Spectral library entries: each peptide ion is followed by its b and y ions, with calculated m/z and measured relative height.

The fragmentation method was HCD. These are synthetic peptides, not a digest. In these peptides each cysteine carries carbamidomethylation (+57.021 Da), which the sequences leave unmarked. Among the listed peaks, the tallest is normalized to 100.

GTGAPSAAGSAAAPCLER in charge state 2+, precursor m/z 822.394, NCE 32
  159.08|5 b2+
  175.12|12 y1+
  216.10|11 b3+
  287.14|18 b4+
  304.16|4 y2+
  384.19|10 b5+
  417.25|2 y3+
  471.22|6 b6+
  542.26|12 b7+
  577.28|6 y4+
  613.29|9 b8+
  670.32|12 b9+
  674.33|60 y5+
  679.33|96 y14++
  714.85|2 y15++
  745.37|30 y6+
  816.40|37 y7+
  828.38|2 b11+
  887.44|32 y8+
  970.46|1 b13+
  974.47|25 y9+
  1031.49|100 y10+
  1102.53|84 y11+
  1173.57|31 y12+
  1260.60|31 y13+
  1340.63|4 b16+
  1357.65|95 y14+

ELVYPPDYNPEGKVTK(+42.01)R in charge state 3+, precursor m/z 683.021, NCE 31
  175.12|2 y1+
  243.13|17 b2+
  342.20|8 b3+
  446.27|2 y3+
  478.78|2 y8++
  545.34|2 y4+
  617.33|3 y10++
  674.85|2 y11++
  723.37|21 y12++
  730.46|3 y6+
  771.90|100 y13++
  853.43|10 y14++
  956.55|10 y8+
  1070.60|3 y9+
  1233.66|2 y10+
  1445.74|4 y12+

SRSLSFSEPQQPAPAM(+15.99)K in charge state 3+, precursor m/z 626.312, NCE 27
  147.11|2 y1+
  294.15|3 y2+
  315.67|18 y6++
  365.19|2 y3+
  383.20|1 b7++
  444.26|3 b4+
  447.72|2 b8++
  462.24|32 y4+
  492.25|56 y9++
  496.25|3 b9++
  531.29|5 b5+
  533.28|5 y5+
  560.28|6 b10++
  624.30|18 b11++
  630.33|95 y6+
  672.83|1 b12++
  678.36|14 b6+
  708.35|1 b13++
  758.39|7 y7+
  765.39|11 b7+
  886.45|2 y8+
  894.43|100 b8+
  895.45|37 y16++
  983.50|10 y9+
  1119.54|9 b10+
  1247.60|6 b11+

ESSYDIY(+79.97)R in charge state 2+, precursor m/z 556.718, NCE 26
  175.12|6 y1+
  217.08|7 b2+
  304.11|2 b3+
  405.17|12 y5++
  418.15|40 y2+
  448.68|6 y6++
  492.20|3 y7++
  531.23|39 y3+
  646.26|100 y4+
  809.32|25 y5+
  896.35|29 y6+
  983.39|4 y7+

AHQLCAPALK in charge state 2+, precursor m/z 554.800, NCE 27
  147.11|13 y1+
  209.10|100 b2+
  260.20|7 y2+
  331.23|2 y3+
  337.16|33 b3+
  389.69|4 b7++
  425.21|3 b8++
  428.29|21 y4+
  450.25|9 b4+
  499.32|8 y5+
  519.28|43 y9++
  610.28|5 b5+
  659.35|19 y6+
  681.31|12 b6+
  772.44|36 y7+
  778.37|1 b7+
  849.40|11 b8+
  900.50|73 y8+
  962.49|8 b9+

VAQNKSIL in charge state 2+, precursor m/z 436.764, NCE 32
  132.10|96 y1+
  171.11|100 b2+
  299.17|16 b3+
  413.21|18 b4+
  460.31|28 y4+
  541.31|16 b5+
  574.36|46 y5+
  628.34|81 b6+
  702.41|28 y6+
  741.43|19 b7+
  773.45|50 y7+

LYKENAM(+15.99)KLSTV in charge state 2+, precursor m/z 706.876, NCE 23
  219.13|25 y2+
  277.15|18 b2+
  306.17|17 y3+
  405.25|10 b3+
  497.75|5 b8++
  534.29|23 b4+
  547.34|9 y5+
  554.30|35 b9++
  568.80|100 y10++
  597.81|58 b10++
  648.34|80 b5+
  650.33|26 y11++
  694.38|11 y6+
  719.37|8 b6+
  765.42|15 y7+
  866.41|11 b7+
  879.46|31 y8+
  994.50|15 b8+
  1008.50|52 y9+
  1107.59|28 b9+
  1136.60|16 y10+
  1194.62|21 b10+

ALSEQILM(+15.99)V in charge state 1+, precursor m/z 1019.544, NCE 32
  185.13|20 b2+
  265.12|43 y2+
  272.16|18 b3+
  378.21|36 y3+
  401.20|25 b4+
  491.29|7 y4+
  529.26|100 b5+
  619.35|4 y5+
  642.35|80 b6+
  755.43|19 b7+
  902.47|2 b8+

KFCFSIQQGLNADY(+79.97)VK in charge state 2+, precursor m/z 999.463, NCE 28
  147.11|14 y1+
  246.18|23 y2+
  276.17|13 b2+
  436.20|11 b3+
  489.21|43 y3+
  583.27|15 b4+
  604.24|26 y4+
  670.30|11 b5+
  675.27|45 y5+
  697.85|9 b12++
  755.36|15 b13++
  783.39|48 b6+
  789.32|40 y6+
  861.88|10 y14++
  902.40|10 y7+
  911.44|35 b7+
  959.42|100 y8+
  1039.50|43 b8+
  1209.61|32 b10+
  1323.65|26 b11+
  1328.62|27 y11+
  1394.69|9 b12+
  1415.66|42 y12+

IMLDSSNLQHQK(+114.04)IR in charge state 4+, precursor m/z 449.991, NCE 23
  175.12|7 y1+
  245.13|42 b2+
  288.20|4 y2+
  346.21|6 y7+++
  358.22|4 b3+
  384.22|7 y8+++
  398.23|16 y5++
  442.24|5 y10+++
  462.26|30 y6++
  473.24|12 b4+
  518.28|35 y12+++
  518.80|54 y7++
  530.34|4 y3+
  560.27|10 b5+
  561.96|19 y13+++
  575.83|76 y8++
  619.34|19 y9++
  647.31|4 b6+
  658.40|8 y4+
  662.86|52 y10++
  720.37|100 y11++
  761.35|10 b7+
  776.91|17 y12++
  795.46|12 y5+

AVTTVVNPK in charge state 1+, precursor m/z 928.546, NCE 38
  147.11|17 y1+
  171.11|53 b2+
  244.17|100 y2+
  272.16|24 b3+
  358.21|36 y3+
  373.21|29 b4+
  457.28|16 y4+
  472.28|24 b5+
  556.35|4 y5+
  571.34|4 b6+

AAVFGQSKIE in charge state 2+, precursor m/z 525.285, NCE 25
  143.08|23 b2+
  148.06|26 y1+
  242.15|71 b3+
  261.14|16 y2+
  389.22|12 b4+
  395.22|7 b8++
  404.71|22 y7++
  446.24|4 b5+
  451.76|2 b9++
  454.25|42 y8++
  476.27|16 y4+
  489.77|2 y9++
  574.30|6 b6+
  604.33|11 y5+
  661.35|95 y6+
  789.43|20 b8+
  808.42|100 y7+
  902.51|18 b9+
  907.49|16 y8+
  978.53|2 y9+

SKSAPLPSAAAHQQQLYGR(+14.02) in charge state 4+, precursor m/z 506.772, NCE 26
  216.13|4 b2+
  236.13|18 b5++
  246.16|3 y2+
  292.67|5 b6++
  341.20|3 b7++
  374.20|16 b4+
  384.72|1 b8++
  409.22|10 y3+
  453.74|1 y7++
  471.26|31 b5+
  480.92|100 y13+++
  522.27|10 y8++
  557.79|9 y9++
  584.34|41 b6+
  593.31|17 y10++
  628.83|30 y11++
  650.36|4 y5+
  672.34|57 y12++
  687.86|2 b14++
  720.87|97 y13++
  751.89|2 b15++
  768.43|2 b8+
  778.42|6 y6+
  906.48|6 y7+
  1043.54|4 y8+
  1114.58|1 y9+